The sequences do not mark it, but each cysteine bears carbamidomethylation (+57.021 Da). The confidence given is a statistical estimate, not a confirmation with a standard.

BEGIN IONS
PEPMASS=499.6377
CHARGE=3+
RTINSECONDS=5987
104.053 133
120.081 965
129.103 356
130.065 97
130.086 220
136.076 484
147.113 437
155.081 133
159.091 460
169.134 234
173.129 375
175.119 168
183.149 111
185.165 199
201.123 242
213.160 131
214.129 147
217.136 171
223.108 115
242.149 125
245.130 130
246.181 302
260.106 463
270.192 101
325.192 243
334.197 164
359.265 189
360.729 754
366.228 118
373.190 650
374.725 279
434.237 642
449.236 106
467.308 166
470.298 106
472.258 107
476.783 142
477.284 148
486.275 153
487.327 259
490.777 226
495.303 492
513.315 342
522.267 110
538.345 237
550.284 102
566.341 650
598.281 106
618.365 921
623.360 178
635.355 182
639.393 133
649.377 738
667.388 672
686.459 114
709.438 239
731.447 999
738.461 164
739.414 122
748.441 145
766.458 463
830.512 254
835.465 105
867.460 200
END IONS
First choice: GRPLAATVLMQIVK
Confidence: firm
Calculated monoisotopic mass: 1495.8909 Da
Precursor mass error: +0.3 ppm
Explained intensity: 64%
Protein match: Uncharacterized protein (NEMVEDRAFT_v1g244012, A7SAP7)
Taxon: Nematostella vectensis
Specificity: one end was not made by the enzyme
Order not shown by the fragments: G1-R2, P3-A5
Peak annotations: 147.113 y1; 246.181 y2; 359.265 y3; 487.327 y4; 618.365 y5; 731.447 y6; 366.228 y6++; 830.512 y7; 214.129 b2; 495.303 b5; 566.341 b6; 667.388 b7; 334.197 b7++; 766.458 b8; 129.103 y1-H2O; 130.086 y1-NH3; 470.298 y4-NH3; 649.377 b7-H2O; 325.192 b7-H2O++; 748.441 b8-H2O; 374.725 b8-H2O++; 467.308 a5; 538.345 a6; 639.393 a7; 738.461 a8; 173.129 int TV-CO; 185.165 int VL-CO; 201.123 int TV; 213.160 int VL; 217.136 int LM-CO; 242.149 int QI; 245.130 int LM; 260.106 int MQ; 373.190 int LMQ; 472.258 int VLMQ; 486.275 int LMQI; 104.053 immonium M

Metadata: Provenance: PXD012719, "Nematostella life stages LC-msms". Species of origin: Nematostella vectensis. The protease used was trypsin. The instrument in this experiment was Q Exactive; ions were fragmented by HCD.